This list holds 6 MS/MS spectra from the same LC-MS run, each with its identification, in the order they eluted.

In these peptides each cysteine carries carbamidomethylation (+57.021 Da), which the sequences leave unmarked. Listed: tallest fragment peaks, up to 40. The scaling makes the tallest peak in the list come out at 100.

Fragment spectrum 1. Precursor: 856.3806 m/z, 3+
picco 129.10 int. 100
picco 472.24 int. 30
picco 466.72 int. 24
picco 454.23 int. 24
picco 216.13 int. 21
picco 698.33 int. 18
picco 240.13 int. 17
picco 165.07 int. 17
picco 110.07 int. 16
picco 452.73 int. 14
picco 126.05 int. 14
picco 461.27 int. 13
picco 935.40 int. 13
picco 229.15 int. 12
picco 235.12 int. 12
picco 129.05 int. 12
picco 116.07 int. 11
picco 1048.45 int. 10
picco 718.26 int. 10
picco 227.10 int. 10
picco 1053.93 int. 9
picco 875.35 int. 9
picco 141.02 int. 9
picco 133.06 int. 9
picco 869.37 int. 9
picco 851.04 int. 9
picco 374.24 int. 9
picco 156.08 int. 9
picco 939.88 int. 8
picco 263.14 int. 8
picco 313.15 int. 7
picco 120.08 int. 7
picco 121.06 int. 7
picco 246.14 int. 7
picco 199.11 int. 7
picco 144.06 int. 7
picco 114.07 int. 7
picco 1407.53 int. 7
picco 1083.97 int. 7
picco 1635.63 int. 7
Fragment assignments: 133.06: y(1) | 246.14: y(2) | 374.24: y(3) | 461.27: y(4) | 935.40: y(16)(2+) | 1048.45: y(18)(2+) | 1083.97: y(19)(2+) | 144.06: b(1) | 472.24: b(4) | 698.33: b(6) | 466.72: b(8)(2+) | 875.35: b(15)(2+) | 939.88: b(16)(2+) | 1053.93: b(18)(2+) | 454.23: b(4)-H2O | 116.07: a(1) | 199.11: internal PE-CO | 216.13: internal SK | 227.10: internal PE | 235.12: internal PH | 110.07: immonium H
Ranked matches:
* [Acetyl]-TEKAPEPHVEEDDDDELDSKLN | 0.99
Bond coverage: 11 of 21
Protein's organism: Homo sapiens
Observed mass: 2566.120 Da

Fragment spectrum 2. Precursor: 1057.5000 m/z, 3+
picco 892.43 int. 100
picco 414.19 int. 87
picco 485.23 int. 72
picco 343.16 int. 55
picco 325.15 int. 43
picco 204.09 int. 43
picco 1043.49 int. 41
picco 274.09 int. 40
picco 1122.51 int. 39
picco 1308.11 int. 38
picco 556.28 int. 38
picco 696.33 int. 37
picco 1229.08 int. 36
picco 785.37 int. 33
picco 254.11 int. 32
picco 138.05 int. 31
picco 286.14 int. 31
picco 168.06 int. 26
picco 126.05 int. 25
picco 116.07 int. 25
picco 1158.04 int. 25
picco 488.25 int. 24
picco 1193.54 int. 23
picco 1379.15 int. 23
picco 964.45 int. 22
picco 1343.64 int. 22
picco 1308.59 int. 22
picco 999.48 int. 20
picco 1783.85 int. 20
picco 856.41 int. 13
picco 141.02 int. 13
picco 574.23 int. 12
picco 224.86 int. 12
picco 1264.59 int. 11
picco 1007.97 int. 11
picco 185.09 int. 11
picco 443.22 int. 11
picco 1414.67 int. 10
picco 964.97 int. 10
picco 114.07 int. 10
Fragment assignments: 1783.85: y(20) | 892.43: y(20)(2+) | 964.45: y(22)(2+) | 1007.97: y(23)(2+) | 1043.49: y(24)(2+) | 1122.51: y(26)(2+) | 1158.04: y(27)(2+) | 1193.54: y(28)(2+) | 1229.08: y(29)(2+) | 1264.59: y(30)(2+) | 1308.11: y(31)(2+) | 1343.64: y(32)(2+) | 1379.15: y(33)(2+) | 1414.67: y(34)(2+) | 185.09: b(2) | 343.16: b(4) | 414.19: b(5) | 485.23: b(6) | 556.28: b(7) | 785.37: b(10) | 856.41: b(11) | 254.11: b(3)-H2O | 325.15: b(4)-H2O | 696.33: b(9)-H2O
Ranked matches:
* [Acetyl]-AASAAAASAAAASAASGSPGPGEGSAGGEKRSTAPSAA | 0.90
Bond coverage: 14 of 37
Protein's organism: Homo sapiens
Observed mass: 3169.478 Da

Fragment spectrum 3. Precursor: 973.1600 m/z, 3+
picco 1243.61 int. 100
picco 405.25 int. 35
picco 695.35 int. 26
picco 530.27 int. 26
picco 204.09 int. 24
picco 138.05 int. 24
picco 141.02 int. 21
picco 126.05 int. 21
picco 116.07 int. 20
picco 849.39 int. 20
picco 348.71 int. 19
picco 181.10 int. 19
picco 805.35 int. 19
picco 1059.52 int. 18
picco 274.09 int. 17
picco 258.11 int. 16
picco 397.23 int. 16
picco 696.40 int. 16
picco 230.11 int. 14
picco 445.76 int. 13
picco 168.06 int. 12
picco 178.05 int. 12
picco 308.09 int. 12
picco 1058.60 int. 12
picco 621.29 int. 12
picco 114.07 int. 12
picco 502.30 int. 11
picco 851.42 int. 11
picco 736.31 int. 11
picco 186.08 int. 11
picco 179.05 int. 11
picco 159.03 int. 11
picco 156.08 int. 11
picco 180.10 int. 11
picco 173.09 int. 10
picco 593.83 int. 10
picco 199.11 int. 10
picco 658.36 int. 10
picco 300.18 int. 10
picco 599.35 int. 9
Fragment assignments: 621.29: y(5) | 736.31: y(6) | 849.39: y(7) | 1059.52: y(9) | 530.27: y(9)(2+) | 1243.61: y(11) | 405.25: b(4) | 502.30: b(5) | 599.35: b(6) | 696.40: b(7) | 1058.60: b(11)
Ranked matches:
* PPPLPPPPPPAQETQEPSPILDSEETR selected as M+1 | 0.90
Bond coverage: 10 of 26
Protein's organism: Homo sapiens
Observed mass: 2916.458 Da (M+1 peak)

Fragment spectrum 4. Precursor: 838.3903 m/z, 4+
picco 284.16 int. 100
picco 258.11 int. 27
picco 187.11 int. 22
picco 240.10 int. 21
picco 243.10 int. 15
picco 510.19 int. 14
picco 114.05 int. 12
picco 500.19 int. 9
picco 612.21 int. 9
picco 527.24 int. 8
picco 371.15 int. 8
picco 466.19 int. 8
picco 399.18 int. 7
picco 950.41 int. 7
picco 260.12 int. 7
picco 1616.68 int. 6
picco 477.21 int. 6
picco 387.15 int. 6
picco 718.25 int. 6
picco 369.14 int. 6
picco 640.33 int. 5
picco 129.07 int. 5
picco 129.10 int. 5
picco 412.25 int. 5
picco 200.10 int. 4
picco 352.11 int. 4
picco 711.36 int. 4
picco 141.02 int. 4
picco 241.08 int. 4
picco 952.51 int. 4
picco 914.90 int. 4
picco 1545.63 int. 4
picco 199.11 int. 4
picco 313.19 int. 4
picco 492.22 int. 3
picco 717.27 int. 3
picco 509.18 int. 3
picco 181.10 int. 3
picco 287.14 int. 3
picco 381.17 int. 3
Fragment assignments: 187.11: y(2) | 284.16: y(3) | 412.25: y(4) | 914.90: y(16)(2+) | 950.41: y(17)(2+) | 114.05: b(1) | 243.10: b(2) | 371.15: b(3) | 500.19: b(4) | 181.10: internal PT-H2O | 199.11: internal PT | 200.10: internal AQ | 240.10: internal EQ-H2O | 258.11: internal EQ | 313.19: internal QLA | 369.14: internal EQE-H2O | 387.15: internal EQE | 399.18: internal EPTA | 527.24: internal PTAEQ | 640.33: internal PTAEQL
Ranked matches:
* [Acetyl]-AEQEPTAEQLAQIAAENEEDEHSVNYKPPA | 0.90
Bond coverage: 9 of 29
Protein's organism: Homo sapiens
Observed mass: 3349.532 Da

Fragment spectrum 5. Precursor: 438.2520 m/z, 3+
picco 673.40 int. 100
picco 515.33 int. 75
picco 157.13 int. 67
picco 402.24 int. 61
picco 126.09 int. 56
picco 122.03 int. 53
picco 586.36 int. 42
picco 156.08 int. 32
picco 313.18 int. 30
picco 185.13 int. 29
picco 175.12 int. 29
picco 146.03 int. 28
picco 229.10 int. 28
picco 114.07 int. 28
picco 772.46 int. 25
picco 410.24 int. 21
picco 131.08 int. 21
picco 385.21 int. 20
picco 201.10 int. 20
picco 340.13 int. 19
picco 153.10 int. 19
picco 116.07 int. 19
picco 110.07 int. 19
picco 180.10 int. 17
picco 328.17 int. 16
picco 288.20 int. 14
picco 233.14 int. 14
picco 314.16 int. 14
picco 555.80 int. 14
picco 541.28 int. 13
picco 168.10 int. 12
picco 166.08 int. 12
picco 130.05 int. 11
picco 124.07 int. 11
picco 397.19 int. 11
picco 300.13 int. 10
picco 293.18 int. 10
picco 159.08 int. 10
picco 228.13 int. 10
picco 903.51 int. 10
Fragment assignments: 175.12: y(1) | 288.20: y(2) | 402.24: y(3) | 515.33: y(4) | 586.36: y(5) | 673.40: y(6) | 772.46: y(7) | 903.51: y(8) | 185.13: b(2) | 313.18: b(3) | 410.24: b(4) | 541.28: b(5) | 385.21: y(3)-NH3 | 555.80: y(10)-H2O(2+) | 157.13: a(2) | 131.08: internal SA-CO | 159.08: internal SA | 201.10: internal PM-CO | 228.13: internal LN | 229.10: internal PM | 328.17: internal PMV
Ranked matches:
* ALQPMVSALNIR | 0.99
Bond coverage: 10 of 11
Protein's organism: Homo sapiens
Observed mass: 1311.734 Da

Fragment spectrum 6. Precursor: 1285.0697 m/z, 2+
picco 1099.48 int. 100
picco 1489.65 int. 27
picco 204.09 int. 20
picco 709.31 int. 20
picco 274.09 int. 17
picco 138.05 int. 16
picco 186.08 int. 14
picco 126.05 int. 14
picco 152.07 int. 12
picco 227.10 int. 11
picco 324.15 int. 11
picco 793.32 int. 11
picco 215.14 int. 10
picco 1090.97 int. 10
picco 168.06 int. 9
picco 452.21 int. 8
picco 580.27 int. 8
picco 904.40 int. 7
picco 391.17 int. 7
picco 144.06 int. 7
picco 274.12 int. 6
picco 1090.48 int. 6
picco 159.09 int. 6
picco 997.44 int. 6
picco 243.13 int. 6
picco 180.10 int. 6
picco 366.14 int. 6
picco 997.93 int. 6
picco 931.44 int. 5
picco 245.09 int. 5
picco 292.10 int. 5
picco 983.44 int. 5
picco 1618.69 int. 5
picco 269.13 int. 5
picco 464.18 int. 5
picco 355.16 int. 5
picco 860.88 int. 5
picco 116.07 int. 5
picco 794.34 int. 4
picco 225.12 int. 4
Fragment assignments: 391.17: y(2) | 793.32: y(6) | 1489.65: y(12) | 1618.69: y(13) | 1099.48: y(18)(2+) | 243.13: b(2) | 1090.48: y(18)-H2O(2+) | 1090.97: y(18)-NH3(2+) | 225.12: b(2)-H2O | 215.14: a(2) | 227.10: internal EP | 274.12: internal SW | 324.15: internal EPP | 355.16: internal PEQ | 452.21: internal PPEQ | 580.27: internal PPEQQ | 709.31: internal PPEQQE | 159.09: immonium W
Ranked matches:
* ELEPPEQQEPGERQEPSMSWW | 0.90
Bond coverage: 6 of 20
Protein's organism: Homo sapiens
Observed mass: 2568.125 Da

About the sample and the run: In terms of species, the sample is from Homo sapiens. The sample: material: urine; clinical group: healthy; extract: endogenous peptide fraction (ultrafiltrate); fraction: fraction 6; method: LC-MS/MS, Q Exactive. For these spectra the fragmentation method was HCD.